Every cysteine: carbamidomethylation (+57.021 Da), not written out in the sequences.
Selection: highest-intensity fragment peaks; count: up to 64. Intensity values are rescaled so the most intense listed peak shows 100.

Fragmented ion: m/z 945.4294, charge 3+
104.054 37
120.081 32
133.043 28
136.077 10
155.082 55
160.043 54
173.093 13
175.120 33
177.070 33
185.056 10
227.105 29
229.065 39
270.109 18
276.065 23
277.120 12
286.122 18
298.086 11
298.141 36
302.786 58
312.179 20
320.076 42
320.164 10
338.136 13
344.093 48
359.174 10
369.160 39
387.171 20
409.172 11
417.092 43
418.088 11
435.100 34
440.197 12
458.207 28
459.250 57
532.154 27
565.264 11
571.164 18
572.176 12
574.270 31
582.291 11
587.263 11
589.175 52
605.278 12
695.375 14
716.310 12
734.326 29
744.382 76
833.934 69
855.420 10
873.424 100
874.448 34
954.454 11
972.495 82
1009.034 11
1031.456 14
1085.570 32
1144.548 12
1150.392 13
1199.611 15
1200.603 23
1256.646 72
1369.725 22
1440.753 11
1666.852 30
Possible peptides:
- (+27.99)-MCDPGMTAFEPEALGNLVEGLDFHR (0.90)
Modifications: formylation on the N-terminus; Mass error: +5.4 ppm; Bond coverage: 18 of 24; Observed mass: 2833.266 Da; Order taken from the database: M6-E10, P11-E12, G20-L21
Peak identities: 104.054: imm. M; 120.081: imm. F; 133.043: imm. C(cam); 155.082: internal PG; 160.043: b1; 173.093: internal TA; 175.120: y1; 227.105: internal EP; 270.109: internal DPG; 276.065: internal CD; 277.120: internal FE; 286.122: internal PGM; 298.141: internal PEA; 312.179: y2; 320.076: b2; 320.164: internal TAF; 387.171: internal PGMT; 417.092: b3-18; 435.100: b3; 458.207: internal PGMTA; 459.250: y3; 532.154: b4; 571.164: b5-18; 574.270: y4; 582.291: internal PEALGN; 589.175: b5; 605.278: internal PGMTAF; 744.382: y6; 833.934: y15^2; 855.420: y7-18; 873.424: y7; 972.495: y8; 1085.570: y9; 1150.392: b10-18; 1199.611: y10; 1200.603: y22^2; 1256.646: y11; 1369.725: y12; 1440.753: y13; 1666.852: y15

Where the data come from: Organisms in this study: Mus musculus and Rattus norvegicus. Digestion: trypsin. The method of fragmentation was HCD.